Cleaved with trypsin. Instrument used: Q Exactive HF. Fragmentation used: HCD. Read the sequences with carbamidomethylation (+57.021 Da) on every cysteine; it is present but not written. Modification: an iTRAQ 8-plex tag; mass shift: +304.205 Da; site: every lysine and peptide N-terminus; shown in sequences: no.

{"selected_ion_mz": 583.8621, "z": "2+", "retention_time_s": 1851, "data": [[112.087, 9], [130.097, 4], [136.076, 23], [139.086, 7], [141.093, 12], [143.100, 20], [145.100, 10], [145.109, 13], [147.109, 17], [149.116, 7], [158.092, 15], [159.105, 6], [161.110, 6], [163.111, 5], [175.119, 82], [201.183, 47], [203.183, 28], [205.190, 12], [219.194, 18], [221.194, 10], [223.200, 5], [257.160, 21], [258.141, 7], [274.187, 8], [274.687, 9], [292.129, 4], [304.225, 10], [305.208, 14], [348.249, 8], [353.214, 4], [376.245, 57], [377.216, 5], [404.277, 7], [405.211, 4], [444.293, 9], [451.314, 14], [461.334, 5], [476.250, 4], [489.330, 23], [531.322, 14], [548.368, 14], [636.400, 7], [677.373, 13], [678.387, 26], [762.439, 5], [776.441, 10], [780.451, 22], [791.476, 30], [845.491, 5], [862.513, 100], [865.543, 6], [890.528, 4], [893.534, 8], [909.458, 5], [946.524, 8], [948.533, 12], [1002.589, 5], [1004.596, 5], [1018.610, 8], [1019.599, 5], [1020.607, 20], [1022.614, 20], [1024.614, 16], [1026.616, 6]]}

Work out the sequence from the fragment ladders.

The precursor ion at m/z 583.8621 carries charge 2+, so its neutral mass is 1165.710 Da.

y ladder, starting at 19.018 for water plus a proton, read from the C-terminus:
y1 175.119: +156.101 = R
y2 274.187: +99.068 = V
y4 444.293: +170.106 = maybe A + V, or G + L/I; order not shown
y5 531.322: +87.029 = S
y6 678.387: +147.065 = F
y7 791.476: +113.089 = L/I
Spacing between the final y ion and MH+: 375.24 = A with the terminal +304.21

Reading from the N-terminal end, the b series starts at a proton (1.007):
b1 376.245: +375.238 = A with the terminal +304.21
b2 489.330: +113.085 = L/I
b3 636.400: +147.070 = F
b5 780.451: +144.051 = maybe G + S; order not shown
b6 893.534: +113.083 = L/I
What remains between the final b ion and the whole peptide (MH+, less water)? 255.17 = maybe R + V; order not shown

The complement of y 444.293 lies 57.02 from b 780.451: G

The spectrum is assigned to ALFSGIVR, calculated mass 1165.713 Da. The ladders do not distinguish L from I.

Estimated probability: 99%
Interpreted peaks:
y(1)+	175.119
y(2)+	274.187
y(4)+	444.293
y(5)+	531.322
y(6)+	678.387
y(7)+	791.476
b(1)+	376.245
b(2)+	489.330
b(3)+	636.400
b(5)+	780.451
b(6)+	893.534
y(1)-NH3+	158.092
y(2)-NH3+	257.160
b(5)-H2O+	762.439
a(1)+	348.249
a(2)+	461.334
a(6)+	865.543
FSG internal	292.129
LFSG internal	405.211
imm(R-NH3)	112.087